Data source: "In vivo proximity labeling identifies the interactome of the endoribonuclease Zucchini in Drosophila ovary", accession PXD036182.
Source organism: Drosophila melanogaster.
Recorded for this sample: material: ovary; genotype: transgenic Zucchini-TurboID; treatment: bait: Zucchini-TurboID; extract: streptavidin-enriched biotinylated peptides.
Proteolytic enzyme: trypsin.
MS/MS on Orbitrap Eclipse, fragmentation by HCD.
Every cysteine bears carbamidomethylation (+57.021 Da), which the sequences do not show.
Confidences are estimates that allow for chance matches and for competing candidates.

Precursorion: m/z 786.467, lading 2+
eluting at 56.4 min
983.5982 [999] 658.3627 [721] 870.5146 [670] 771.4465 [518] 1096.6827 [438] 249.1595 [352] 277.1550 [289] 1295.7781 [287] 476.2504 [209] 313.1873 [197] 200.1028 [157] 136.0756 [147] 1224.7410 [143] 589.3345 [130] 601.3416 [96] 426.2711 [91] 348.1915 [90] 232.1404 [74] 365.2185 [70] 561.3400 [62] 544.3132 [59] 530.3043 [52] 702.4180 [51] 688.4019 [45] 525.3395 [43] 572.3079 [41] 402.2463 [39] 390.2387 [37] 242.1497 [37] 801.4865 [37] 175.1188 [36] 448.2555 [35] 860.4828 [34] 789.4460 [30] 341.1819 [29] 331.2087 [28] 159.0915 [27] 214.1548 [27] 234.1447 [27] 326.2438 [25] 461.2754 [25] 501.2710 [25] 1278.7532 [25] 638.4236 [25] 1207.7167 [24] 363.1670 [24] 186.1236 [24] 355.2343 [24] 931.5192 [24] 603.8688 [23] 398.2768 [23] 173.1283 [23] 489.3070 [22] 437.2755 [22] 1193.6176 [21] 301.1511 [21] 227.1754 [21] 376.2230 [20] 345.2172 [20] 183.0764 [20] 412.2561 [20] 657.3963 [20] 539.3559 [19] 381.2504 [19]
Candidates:
1. YIAQIIVLGAQAVGR 0.99
Matched intensity: 88%
Cleavages seen: 13 of 14
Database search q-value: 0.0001
Protein: Mitochondrial import inner membrane translocase subunit Tim16 (blp, Q9VF08)
Protein positions: 4-18
Species: Drosophila melanogaster
Precursor neutral mass: 1570.919 Da
Ion assignments: Imm-Y (136.0756), y1 (175.1188), internal AQ (200.1028), internal QI-CO (214.1548), internal II (227.1754), y2 (232.1404), internal QI (242.1497), a2 (249.1595), b2 (277.1550), internal IAQ (313.1873), internal IIV (326.2438), y3 (331.2087), b3 (348.1915), internal QII (355.2343), y4 (402.2463), internal IAQI (426.2711), a4 (448.2555), b4 (476.2504), y5 (530.3043), a5 (561.3400), b5-NH3 (572.3079), b5 (589.3345), y6 (601.3416), y7 (658.3627), b6 (702.4180), y8 (771.4465), b7 (801.4865), y9 (870.5146), y10 (983.5982), y11 (1096.6827), y12-NH3 (1207.7167), y12 (1224.7410), y13-NH3 (1278.7532), y13 (1295.7781)